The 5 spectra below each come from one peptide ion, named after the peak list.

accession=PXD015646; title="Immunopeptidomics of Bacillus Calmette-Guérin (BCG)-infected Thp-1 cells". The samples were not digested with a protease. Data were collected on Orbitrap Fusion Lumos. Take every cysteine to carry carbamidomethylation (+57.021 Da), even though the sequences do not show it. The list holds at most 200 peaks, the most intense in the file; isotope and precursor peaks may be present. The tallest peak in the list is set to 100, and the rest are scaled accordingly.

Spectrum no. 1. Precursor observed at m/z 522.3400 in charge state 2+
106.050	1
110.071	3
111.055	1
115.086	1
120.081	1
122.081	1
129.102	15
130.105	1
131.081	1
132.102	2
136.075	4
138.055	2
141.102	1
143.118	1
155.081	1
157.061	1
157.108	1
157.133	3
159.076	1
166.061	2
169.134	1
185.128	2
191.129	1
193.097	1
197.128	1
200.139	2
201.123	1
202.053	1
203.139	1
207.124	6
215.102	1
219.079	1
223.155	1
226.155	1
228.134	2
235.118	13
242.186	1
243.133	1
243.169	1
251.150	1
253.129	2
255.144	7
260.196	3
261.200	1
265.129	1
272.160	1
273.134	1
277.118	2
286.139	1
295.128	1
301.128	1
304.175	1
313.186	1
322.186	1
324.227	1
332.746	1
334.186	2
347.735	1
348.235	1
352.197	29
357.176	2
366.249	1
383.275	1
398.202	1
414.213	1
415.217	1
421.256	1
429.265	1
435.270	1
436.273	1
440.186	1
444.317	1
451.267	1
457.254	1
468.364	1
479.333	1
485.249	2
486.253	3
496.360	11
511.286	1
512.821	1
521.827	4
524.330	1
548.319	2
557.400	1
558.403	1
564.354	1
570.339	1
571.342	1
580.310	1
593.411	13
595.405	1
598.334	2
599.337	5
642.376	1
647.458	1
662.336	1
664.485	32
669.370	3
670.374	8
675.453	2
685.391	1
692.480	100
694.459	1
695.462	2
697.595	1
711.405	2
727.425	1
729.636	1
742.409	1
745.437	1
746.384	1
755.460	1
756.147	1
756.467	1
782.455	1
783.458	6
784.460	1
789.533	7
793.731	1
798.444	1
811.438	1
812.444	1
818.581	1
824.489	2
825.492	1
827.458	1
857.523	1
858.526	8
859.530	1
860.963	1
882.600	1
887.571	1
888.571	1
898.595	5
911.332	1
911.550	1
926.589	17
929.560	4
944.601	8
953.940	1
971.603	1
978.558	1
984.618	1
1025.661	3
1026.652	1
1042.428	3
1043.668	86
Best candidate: RLLLPVPHV
How sure: 0.99
Modifications: none | Calculated monoisotopic mass: 1042.6651 Da | Order taken from the database: none
Fragment matches: y_2 (255.14) | y_3 (352.20) | y_4 (451.27) | y_5 (548.32) | y_8 (887.57) | b_3 (383.28) | b_4 (496.36) | b_5 (593.41) | b_6 (692.48) | b_7 (789.53) | b_8 (926.59) | y_3-18 (334.19) | b_3-17 (366.25) | b_4-17 (479.33) | b_6-17 (675.45) | a_4 (468.36) | a_6 (664.49) | a_8 (898.60) | p (1043.67) | int. PV-28 (169.13) | int. PV (197.13) | int. PH-28 (207.12) | int. PH (235.12) | int. LLP (324.23) | imm(H) (110.07) | y_8 M+1 (888.57)

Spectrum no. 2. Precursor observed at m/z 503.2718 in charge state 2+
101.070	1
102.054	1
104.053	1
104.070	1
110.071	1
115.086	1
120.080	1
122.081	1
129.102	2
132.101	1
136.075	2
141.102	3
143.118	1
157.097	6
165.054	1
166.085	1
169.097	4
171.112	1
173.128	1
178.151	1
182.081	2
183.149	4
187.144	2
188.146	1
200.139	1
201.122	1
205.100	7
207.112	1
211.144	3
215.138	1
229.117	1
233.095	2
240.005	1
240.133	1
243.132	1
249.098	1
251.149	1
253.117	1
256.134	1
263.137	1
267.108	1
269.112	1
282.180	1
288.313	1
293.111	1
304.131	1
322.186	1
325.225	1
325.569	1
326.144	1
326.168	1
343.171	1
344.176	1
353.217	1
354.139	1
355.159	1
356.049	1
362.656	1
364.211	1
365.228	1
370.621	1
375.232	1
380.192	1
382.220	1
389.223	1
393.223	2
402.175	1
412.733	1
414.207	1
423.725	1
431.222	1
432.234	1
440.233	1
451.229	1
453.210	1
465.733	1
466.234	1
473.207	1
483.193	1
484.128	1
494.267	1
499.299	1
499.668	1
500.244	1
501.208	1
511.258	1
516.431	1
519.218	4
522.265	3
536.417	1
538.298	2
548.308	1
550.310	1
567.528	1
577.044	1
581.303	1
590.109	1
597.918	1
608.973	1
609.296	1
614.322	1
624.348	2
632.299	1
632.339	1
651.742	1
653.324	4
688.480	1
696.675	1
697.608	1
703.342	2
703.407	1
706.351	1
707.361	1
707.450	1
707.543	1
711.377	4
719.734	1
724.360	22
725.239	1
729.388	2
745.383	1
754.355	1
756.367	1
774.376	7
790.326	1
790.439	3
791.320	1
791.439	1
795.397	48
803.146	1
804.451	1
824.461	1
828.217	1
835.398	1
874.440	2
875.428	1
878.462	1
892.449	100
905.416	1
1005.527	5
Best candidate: LPAADRLSY
How sure: 0.99
Modifications: none | Calculated monoisotopic mass: 1004.5291 Da | Order taken from the database: none
Fragment matches: y_1 (182.08) | y_2 (269.11) | y_4 (538.30) | y_5 (653.32) | y_6 (724.36) | y_7 (795.40) | y_8 (892.45) | b_2 (211.14) | b_3 (282.18) | b_4 (353.22) | b_6 (624.35) | b_8 (824.46) | b_8^2 (412.73) | y_6-18 (706.35) | y_8-18 (874.44) | y_8-17 (875.43) | a_2 (183.15) | a_4 (325.23) | p-18^2 (494.27) | int. PA-28 (141.10) | int. PA (169.10) | int. LS-28 (173.13) | int. LS (201.12) | int. PAA (240.13) | int. ADR (343.17) | int. PAAD (355.16) | int. AADR (414.21) | int. PAADR (511.26) | imm(Y) (136.08) | y_6-18 M+1 (707.36)

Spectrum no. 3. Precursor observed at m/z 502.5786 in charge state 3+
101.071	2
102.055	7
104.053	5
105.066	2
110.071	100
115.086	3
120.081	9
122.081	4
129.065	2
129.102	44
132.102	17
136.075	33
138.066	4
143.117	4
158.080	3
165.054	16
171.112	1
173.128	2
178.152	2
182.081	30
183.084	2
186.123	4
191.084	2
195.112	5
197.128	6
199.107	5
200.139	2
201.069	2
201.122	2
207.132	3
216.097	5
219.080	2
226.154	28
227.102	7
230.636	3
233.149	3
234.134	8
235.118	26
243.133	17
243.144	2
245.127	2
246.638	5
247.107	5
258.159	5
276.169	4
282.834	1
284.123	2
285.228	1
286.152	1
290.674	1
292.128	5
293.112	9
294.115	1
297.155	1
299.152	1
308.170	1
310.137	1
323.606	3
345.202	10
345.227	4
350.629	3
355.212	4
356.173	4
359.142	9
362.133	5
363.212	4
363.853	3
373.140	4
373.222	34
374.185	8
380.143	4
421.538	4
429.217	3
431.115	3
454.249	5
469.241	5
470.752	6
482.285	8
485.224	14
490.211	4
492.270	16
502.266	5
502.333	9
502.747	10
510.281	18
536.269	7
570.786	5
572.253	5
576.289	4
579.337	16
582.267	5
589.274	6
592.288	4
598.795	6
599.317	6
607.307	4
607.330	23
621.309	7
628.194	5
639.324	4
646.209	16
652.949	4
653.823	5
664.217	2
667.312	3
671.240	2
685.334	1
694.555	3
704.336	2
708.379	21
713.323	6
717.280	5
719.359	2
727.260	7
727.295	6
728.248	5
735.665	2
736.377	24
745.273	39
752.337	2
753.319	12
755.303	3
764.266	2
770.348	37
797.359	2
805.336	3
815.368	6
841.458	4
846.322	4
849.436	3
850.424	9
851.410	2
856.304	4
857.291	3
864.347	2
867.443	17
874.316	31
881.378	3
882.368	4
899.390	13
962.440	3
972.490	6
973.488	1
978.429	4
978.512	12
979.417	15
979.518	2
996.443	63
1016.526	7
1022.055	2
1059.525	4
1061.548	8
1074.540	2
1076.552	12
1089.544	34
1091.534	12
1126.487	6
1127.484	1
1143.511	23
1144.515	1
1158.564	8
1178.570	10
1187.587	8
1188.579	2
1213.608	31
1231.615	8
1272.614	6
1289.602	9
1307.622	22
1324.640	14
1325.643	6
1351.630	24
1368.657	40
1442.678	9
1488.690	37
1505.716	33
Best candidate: HPKFPEGGKMSQY
How sure: 0.99
Modifications: none | Calculated monoisotopic mass: 1504.7133 Da | Order taken from the database: M10-S11
Fragment matches: y_1 (182.08) | y_2 (310.14) | y_6 (713.32) | y_7 (770.35) | y_8 (899.39) | y_9 (996.44) | y_10 (1143.51) | y_10^2 (572.25) | y_12 (1368.66) | b_2 (235.12) | b_3 (363.21) | b_4 (510.28) | b_5 (607.33) | b_6 (736.38) | b_8 (850.42) | b_9 (978.51) | b_11^2 (598.80) | b_12 (1324.64) | y_2-18 (292.13) | y_2-17 (293.11) | y_3-17 (380.14) | y_7-18 (752.34) | y_7-17 (753.32) | y_8-18 (881.38) | y_8-17 (882.37) | y_9-18 (978.43) | y_9-17 (979.42) | y_9-17^2 (490.21) | y_10-17 (1126.49) | y_12-17 (1351.63) | b_3-18 (345.20) | b_4-18 (492.27) | b_4-18^2 (246.64) | b_10-18 (1091.53) | b_11-18 (1178.57) | b_12-17 (1307.62) | b_12-18^2 (653.82) | a_4 (482.29) | a_5 (579.34) | a_6 (708.38) | p (1505.72) | int. GK (186.12) | int. MS-28 (191.08) | int. PE-28 (199.11) | int. MS-18 (201.07) | int. SQ (216.10) | int. MS (219.08) | int. PK (226.15) | int. PE (227.10) | int. GGK (243.14) | int. FP (245.13) | int. KF (276.17) | int. PEG (284.12) | int. PKF (373.22) | int. GGKM (374.19) | int. PEGGK (469.24) | int. KFPE (502.27) | int. PKFPE (599.32) | imm(Q) (101.07) | imm(E) (102.06) | imm(M) (104.05) | imm(H) (110.07) | imm(F) (120.08) | imm(Y) (136.08) | y_1 M+1 (183.08) | y_2-17 M+1 (294.12) | b_9 M+1 (979.52) | y_10-17 M+1 (1127.48) | y_10 M+1 (1144.52) | b_12 M+1 (1325.64)

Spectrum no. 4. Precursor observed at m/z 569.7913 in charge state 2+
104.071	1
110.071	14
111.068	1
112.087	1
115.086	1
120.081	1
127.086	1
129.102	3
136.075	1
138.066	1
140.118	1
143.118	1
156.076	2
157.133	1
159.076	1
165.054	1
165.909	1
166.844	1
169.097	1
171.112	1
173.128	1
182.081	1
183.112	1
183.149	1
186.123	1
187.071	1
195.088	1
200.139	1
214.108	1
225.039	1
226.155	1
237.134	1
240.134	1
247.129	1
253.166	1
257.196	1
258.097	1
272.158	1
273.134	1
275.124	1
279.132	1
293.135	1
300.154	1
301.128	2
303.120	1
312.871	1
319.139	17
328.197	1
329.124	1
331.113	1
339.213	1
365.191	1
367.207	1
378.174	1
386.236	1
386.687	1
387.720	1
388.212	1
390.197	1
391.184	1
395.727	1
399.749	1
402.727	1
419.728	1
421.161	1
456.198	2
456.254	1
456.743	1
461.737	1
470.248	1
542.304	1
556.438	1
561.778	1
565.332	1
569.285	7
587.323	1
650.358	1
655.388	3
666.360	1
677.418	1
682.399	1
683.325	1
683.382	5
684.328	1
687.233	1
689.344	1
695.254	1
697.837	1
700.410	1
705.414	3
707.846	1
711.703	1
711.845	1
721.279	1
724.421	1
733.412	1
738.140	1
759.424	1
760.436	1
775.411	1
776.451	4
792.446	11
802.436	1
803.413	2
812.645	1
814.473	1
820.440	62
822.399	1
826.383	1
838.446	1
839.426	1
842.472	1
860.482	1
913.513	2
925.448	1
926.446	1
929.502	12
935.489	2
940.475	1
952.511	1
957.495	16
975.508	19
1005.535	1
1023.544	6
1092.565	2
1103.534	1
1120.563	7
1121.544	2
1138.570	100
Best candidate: DAIRNLHHY
How sure: 0.99
Modifications: none | Calculated monoisotopic mass: 1137.5679 Da | Order taken from the database: N5-L6
Fragment matches: y_1 (182.08) | y_2 (319.14) | y_3 (456.20) | y_5 (683.33) | y_6 (839.43) | y_7 (952.51) | y_8 (1023.54) | b_2 (187.07) | b_3 (300.15) | b_4 (456.25) | b_6 (683.38) | b_7 (820.44) | b_8 (957.50) | y_2-18 (301.13) | y_6-17 (822.40) | y_7-17 (935.49) | b_6-17 (666.36) | b_7-18 (802.44) | b_7-17 (803.41) | b_8-17 (940.48) | b_8-18^2 (470.25) | a_2 (159.08) | a_3 (272.16) | a_6 (655.39) | a_7 (792.45) | a_8 (929.50) | p (1138.57) | int. HH-28 (247.13) | int. HH (275.12) | int. NLH (365.19) | imm(H) (110.07) | imm(R-17) (112.09) | imm(Y) (136.08) | y_5 M+1 (684.33)

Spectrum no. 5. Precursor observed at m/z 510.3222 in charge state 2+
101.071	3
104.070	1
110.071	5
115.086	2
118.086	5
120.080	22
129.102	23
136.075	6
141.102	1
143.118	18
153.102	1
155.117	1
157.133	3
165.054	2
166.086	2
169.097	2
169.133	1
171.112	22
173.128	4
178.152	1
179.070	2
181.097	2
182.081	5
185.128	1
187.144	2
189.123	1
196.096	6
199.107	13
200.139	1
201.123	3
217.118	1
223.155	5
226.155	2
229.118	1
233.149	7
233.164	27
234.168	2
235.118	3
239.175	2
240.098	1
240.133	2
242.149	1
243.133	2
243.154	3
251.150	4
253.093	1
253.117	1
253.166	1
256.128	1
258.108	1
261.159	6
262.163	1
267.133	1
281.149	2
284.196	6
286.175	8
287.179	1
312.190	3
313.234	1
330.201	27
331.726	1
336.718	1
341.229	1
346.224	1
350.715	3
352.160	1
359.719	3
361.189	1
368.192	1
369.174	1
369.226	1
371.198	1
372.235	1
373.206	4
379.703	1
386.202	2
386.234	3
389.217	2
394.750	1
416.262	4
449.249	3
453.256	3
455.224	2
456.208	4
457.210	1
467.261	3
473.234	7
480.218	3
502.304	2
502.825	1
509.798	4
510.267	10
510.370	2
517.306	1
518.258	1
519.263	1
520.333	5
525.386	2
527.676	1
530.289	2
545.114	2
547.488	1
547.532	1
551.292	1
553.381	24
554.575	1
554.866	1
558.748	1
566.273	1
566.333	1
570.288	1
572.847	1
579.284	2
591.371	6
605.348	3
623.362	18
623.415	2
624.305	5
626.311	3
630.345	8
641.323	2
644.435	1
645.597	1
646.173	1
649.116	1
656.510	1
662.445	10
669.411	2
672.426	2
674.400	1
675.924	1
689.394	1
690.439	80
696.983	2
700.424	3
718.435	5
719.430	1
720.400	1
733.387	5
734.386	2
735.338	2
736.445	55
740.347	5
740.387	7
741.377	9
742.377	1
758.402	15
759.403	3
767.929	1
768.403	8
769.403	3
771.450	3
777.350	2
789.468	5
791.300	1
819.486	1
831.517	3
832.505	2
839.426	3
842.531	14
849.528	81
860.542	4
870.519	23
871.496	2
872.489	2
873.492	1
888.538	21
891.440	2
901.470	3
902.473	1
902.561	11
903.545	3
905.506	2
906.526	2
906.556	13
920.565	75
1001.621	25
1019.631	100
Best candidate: VAILRHPTL
How sure: 0.99
Modifications: none | Calculated monoisotopic mass: 1018.6287 Da | Order taken from the database: none
Fragment matches: y_2 (233.15) | y_3 (330.20) | y_4 (467.26) | y_5 (623.36) | y_6 (736.45) | y_7 (849.53) | y_8 (920.57) | b_2 (171.11) | b_3 (284.20) | b_5 (553.38) | b_6 (690.44) | b_8 (888.54) | y_3-18 (312.19) | y_4-18 (449.25) | y_5-18 (605.35) | y_6-18 (718.44) | y_6-18^2 (359.72) | y_7-18 (831.52) | y_7-17 (832.51) | y_7-18^2 (416.26) | y_8-18 (902.56) | y_8-17 (903.55) | b_2-18 (153.10) | b_6-18 (672.43) | b_6-18^2 (336.72) | a_2 (143.12) | a_5 (525.39) | a_6 (662.45) | a_8 (860.54) | p (1019.63) | int. AI-28 (157.13) | int. PT-18 (181.10) | int. AI (185.13) | int. PT (199.11) | int. HP (235.12) | int. ILRH (520.33) | imm(H) (110.07)